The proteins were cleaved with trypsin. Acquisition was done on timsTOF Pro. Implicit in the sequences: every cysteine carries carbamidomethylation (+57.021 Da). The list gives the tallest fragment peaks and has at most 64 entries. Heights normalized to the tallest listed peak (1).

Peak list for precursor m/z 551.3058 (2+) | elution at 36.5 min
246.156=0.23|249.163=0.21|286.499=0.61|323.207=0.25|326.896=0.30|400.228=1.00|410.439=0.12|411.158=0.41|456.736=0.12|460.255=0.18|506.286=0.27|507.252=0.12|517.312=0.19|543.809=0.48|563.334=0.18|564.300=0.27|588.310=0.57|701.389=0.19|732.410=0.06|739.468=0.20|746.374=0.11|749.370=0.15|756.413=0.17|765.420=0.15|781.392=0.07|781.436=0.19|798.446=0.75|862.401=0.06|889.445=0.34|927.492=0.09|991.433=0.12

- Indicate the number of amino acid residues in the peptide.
  It has 10 residues.

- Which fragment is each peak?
  246.156: y2, 460.255: y4, 588.310: y5, 701.389: y6, 798.446: y7, 927.492: b9

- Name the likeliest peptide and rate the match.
  GFVPLQDVAR, confident

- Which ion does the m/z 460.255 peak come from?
  That peak, m/z 460.255, is y4: the last 4 residues (DVAR), charge 1+.